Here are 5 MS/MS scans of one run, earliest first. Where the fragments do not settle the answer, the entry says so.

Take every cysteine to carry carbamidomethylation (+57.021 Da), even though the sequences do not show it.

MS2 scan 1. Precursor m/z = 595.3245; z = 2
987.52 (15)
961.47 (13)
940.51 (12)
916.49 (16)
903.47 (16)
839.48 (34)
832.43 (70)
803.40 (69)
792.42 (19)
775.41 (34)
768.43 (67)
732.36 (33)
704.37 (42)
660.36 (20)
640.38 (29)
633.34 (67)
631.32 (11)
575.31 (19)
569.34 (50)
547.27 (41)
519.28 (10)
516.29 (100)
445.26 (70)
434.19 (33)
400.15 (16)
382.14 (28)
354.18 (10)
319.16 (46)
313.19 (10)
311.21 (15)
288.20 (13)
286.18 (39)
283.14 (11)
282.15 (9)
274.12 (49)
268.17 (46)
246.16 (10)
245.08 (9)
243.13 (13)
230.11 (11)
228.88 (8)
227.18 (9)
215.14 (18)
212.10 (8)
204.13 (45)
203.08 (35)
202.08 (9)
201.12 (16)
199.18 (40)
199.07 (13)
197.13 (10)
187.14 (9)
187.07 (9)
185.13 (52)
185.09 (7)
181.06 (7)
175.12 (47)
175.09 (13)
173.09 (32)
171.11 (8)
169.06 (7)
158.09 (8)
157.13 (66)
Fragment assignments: 175.12 y1 +R; 288.20 y2 +L; 633.34 y5 +PTM(+15.99); 704.37 y6 +A; 775.41 y7 +A; 832.43 y8 +G; 903.47 y9 +A; 185.13 b2 +AL; 286.18 b3 +T; 158.09 y1-NH3; 569.34 y5-CH4SO; 768.43 y8-CH4SO; 839.48 y9-CH4SO; 268.17 b3-H2O; 157.13 a2; 212.10 internal TAG-H2O; 230.11 internal TAG
Best match: ALTAGAAPTM(+15.99)LR via the M+1 peak
Conf.: very likely
Other possibilities: ALTAGAAP(+15.99)TMLR via the M+1 peak (long shot)
Same sequence; the site is what is uncertain.
Theoretical neutral mass: 1187.6332 Da
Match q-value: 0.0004
Order not fixed by the main ion series: A1-L2, P8-M10

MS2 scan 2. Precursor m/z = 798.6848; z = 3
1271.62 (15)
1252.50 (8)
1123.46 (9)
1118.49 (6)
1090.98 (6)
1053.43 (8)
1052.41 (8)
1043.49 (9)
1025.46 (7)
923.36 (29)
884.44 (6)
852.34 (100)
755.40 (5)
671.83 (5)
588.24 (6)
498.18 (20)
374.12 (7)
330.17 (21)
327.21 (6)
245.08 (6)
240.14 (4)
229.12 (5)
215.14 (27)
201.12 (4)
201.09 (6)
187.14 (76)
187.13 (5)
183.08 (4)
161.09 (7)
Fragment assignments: 161.09 y2 +AA; 498.18 y5 +GE(+21.98)E; 852.34 y9; 923.36 y10 +A; 1052.41 y11 +E; 1123.46 y12 +A; 1252.50 y13 +E; 215.14 b2 +TL; 330.17 b3 +D; 588.24 b5 +EE; 1043.49 b9; 1271.62 b11 +VE; 671.83 b12^2+ +A; 1025.46 b9-H2O; 187.14 a2; 183.08 internal EA-H2O; 201.09 internal EA; 201.12 internal LD-CO; 229.12 internal LD; 240.14 internal APA; 245.08 internal DE; 374.12 internal DEE
Best match: TLDEEPTKEVEAEAPAADGEEAA with a sodium ion in place of a proton (+21.982 Da) (unlocalised)
Conf.: very likely

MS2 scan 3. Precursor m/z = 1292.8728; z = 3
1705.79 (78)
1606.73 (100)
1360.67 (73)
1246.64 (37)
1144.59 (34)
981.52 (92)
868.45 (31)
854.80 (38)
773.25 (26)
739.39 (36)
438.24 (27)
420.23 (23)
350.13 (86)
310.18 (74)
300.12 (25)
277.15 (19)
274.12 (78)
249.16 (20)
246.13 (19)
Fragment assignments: 310.18 y2 +YK; 438.24 y3 +Q; 739.39 y6 +STL; 868.45 y7 +E; 981.52 y8 +L; 1144.59 y9 +Y; 1360.67 y11 +DT; 1606.73 y13 +DM; 1705.79 y14 +V; 274.12 b2 +LC; 420.23 y3-H2O; 246.13 a2; 249.16 internal YI-CO; 277.15 internal YI; 350.13 internal YGE
Best match: LCPDSSCSSCNYNYGEYIVDMDTYLESTLQYK via the M+1 peak
Conf.: likely
Other possibilities: LCPDSSCSSCNYN(+0.98)YGEYIVDMDTYLESTLQYK (long shot); LCPDSSCSSCN(+0.98)YNYGEYIVDMDTYLESTLQYK (long shot)
Deamidation and a 13C precursor both add about 1 Da.

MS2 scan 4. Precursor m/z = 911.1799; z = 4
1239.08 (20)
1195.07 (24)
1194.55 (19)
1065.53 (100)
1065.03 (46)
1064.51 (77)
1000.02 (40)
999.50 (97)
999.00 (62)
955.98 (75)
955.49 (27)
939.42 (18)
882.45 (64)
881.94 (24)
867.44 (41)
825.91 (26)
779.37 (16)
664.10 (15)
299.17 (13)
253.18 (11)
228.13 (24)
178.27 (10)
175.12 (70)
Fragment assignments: 175.12 y1 +R; 867.44 y7; 881.94 y15^2+; 955.49 y16^2+ +F; 999.00 y17^2+ +S; 1064.51 y18^2+ +M; 228.13 b2 +IN; 299.17 b3 +A; 939.42 b9; 882.45 y15^2+ isotope; 955.98 y16^2+ isotope; 999.50 y17^2+ isotope
Best match: INAFDASYGVESCVMSFITNRPANEPGFYLDR via the M+1 peak
Conf.: likely
Other possibilities: INAFDASYGVESCVMSFITN(+0.98)RPANEPGFYLDR (long shot); INAFDASYGVESCVMSFITNRPAN(+0.98)EPGFYLDR (long shot)
Deamidation and a 13C precursor both add about 1 Da.

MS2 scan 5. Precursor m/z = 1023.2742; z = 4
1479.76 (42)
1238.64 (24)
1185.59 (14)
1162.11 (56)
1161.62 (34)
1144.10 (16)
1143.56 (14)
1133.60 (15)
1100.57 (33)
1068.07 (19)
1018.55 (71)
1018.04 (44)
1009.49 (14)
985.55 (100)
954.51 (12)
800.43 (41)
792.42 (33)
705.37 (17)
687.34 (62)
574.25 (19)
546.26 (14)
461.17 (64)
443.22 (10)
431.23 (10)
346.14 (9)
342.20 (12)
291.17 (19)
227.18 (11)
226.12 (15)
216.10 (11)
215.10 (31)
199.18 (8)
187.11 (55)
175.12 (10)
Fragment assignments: 175.12 y1 +R; 985.55 y9; 1100.57 y10 +D; 1479.76 y13 +LEH; 1018.04 y19^2+; 1161.62 y22^2+ +STV; 215.10 b2 +DV; 346.14 b3 +M; 461.17 b4 +D; 687.34 b6 +IL; 800.43 b7 +L; 187.11 a2; 199.18 internal IL-CO; 216.10 internal SQ; 227.18 internal IL; 342.20 internal DIL; 1018.55 y19^2+ isotope; 1162.11 y22^2+ isotope
Best match: DVMDILLLSQYFDTLSTVGANSLILEHDPSTVANLQR via the M+1 peak
Conf.: toss-up
Other possibilities: DVMDILLLSQYFDTLSTVGAN(+0.98)SLILEHDPSTVANLQR (long shot); DVMDILLLSQ(+0.98)YFDTLSTVGANSLILEHDPSTVANLQR (long shot)

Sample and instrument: Digestion of the proteins employed trypsin. Instrument = Q Exactive.